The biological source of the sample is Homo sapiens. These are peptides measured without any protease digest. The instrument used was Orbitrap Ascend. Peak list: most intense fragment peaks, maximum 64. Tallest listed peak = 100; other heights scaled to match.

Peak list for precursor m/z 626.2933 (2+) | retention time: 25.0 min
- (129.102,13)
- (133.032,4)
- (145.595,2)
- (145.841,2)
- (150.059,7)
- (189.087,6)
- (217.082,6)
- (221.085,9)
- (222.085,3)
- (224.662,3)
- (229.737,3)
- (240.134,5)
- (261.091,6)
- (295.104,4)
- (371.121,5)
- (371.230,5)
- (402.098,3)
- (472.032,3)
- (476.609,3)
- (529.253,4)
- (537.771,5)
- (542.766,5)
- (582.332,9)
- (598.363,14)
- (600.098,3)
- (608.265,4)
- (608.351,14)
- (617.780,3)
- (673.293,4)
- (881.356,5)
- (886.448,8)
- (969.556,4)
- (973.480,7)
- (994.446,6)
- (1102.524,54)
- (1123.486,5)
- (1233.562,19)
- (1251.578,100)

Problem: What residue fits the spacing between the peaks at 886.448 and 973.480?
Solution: The gap comes to 87.032. The residue that fits is serine (S), residue mass 87.032.

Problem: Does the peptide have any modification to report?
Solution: No modification to report.

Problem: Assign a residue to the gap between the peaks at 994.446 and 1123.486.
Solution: The gap amounts to 129.040; the matching residue is glutamate (E) at residue mass 129.043.

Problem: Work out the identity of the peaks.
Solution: [(150.059, "y1"), (881.356, "y7"), (994.446, "y8"), (1123.486, "y9"), (371.230, "b3"), (886.448, "b7"), (973.480, "b8"), (1102.524, "b9"), (261.091, "y2-H2O"), (240.134, "b2-H2O"), (542.766, "b9-H2O^2"), (617.780, "precursor-NH3^2"), (1251.578, "precursor")]

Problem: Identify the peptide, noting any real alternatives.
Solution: KEIKEEESEM
How sure: very high
Also possible: none close

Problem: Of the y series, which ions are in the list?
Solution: y1, y7, y8 and y9.

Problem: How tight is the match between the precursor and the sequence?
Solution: Using the theoretical m/z of 626.2923, one obtains an error of +1.6 ppm.